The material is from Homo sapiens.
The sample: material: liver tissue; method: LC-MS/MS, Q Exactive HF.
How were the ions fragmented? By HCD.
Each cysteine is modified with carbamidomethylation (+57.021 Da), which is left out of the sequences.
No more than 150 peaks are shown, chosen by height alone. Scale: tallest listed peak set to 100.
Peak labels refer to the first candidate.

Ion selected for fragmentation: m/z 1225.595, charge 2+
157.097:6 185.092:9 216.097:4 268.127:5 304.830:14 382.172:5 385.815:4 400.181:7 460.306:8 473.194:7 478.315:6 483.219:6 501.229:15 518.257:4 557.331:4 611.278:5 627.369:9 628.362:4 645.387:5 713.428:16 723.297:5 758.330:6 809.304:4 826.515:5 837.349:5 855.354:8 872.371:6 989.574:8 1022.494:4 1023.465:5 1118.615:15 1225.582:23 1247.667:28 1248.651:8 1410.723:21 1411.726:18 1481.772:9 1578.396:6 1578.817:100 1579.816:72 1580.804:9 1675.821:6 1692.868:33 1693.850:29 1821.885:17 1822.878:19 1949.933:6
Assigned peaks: y5 = 557.33, y6 = 713.43, y7 = 826.52, y8 = 989.57, y9 = 1118.62, y10 = 1247.67, y11 = 1410.72, y12 = 1481.77, y13 = 1578.82, y14 = 1692.87, y15 = 1821.89, y16 = 1949.93, b2 = 185.09, b4 = 400.18, b5 = 501.23, b7 = 758.33, b8 = 872.37, y2-H2O = 216.10, y14-NH3 = 1675.82, b3-H2O = 268.13, b4-H2O = 382.17, b5-H2O = 483.22, b6-H2O = 611.28, b8-NH3 = 855.35, a2 = 157.10, internal-NTQE = 473.19, y11 isotope = 1411.73, y13 isotope = 1579.82, y15 isotope = 1822.88
Call: SPTNTQENPAYEEYIRPLLQS (high)
Mods: none | Formula: C107H164N28O38 | Calculated monoisotopic mass: 2449.1761 Da | Intensity explained: 75% | Bond coverage: 14 of 20 | Source protein: Peroxisomal acyl-coenzyme A oxidase 2 (ACOX2, Q99424) | Protein positions: 656-676 | Species: Homo sapiens | Neutral mass: 2449.175 Da | Residues whose order the peaks leave open: S1-P2, T3-N4, P17-S21